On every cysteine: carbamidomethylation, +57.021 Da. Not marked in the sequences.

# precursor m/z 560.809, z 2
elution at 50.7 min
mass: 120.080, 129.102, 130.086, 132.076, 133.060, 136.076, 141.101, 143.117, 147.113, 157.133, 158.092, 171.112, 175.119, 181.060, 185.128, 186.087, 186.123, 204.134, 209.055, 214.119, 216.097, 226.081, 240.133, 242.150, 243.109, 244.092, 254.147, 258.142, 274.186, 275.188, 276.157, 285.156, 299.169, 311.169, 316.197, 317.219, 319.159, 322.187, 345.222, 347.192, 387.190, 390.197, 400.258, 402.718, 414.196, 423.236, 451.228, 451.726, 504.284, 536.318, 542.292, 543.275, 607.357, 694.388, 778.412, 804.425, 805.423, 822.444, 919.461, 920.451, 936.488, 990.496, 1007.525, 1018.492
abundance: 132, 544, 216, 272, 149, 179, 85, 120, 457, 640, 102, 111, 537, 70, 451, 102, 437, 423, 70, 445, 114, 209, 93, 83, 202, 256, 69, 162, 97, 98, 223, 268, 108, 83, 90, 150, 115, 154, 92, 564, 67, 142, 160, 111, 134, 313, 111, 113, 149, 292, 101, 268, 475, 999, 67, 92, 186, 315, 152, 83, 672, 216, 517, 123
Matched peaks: y1+ (175.119); y2+ (322.187); y3+ (423.236); y4+ (536.318); y5+ (607.357); y6+ (694.388); y7+ (822.444); y8+ (936.488); y9+ (1007.525); b2+ (185.128); b3+ (299.169); y1-NH3+ (158.092); y7-NH3+ (805.423); y7-H2O++ (402.718); y8-NH3+ (919.461); y9-NH3+ (990.496); a2+ (157.133); internal-AN (186.087); internal-QS (216.097); internal-NQ (243.109); imm(F) (120.080)
Putative IDs:
#1 IANQSALTFR 0.99
Calculated monoisotopic mass: 1119.6037 Da; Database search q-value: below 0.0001; Protein: Amino acid processing enzyme (Aldolase or racemase) (Rmet_4194, Q1LFL5); Location: 169-178; Taxon: Cupriavidus metallidurans

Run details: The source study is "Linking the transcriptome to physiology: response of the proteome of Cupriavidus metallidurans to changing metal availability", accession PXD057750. Sampled organism(s): Cupriavidus metallidurans CH34. The sample: medium: Tris-buffered mineral salt medium with sodium gluconate. The peptides result from digestion with trypsin. Instrument: Orbitrap Exploris 480 (fragmentation by HCD).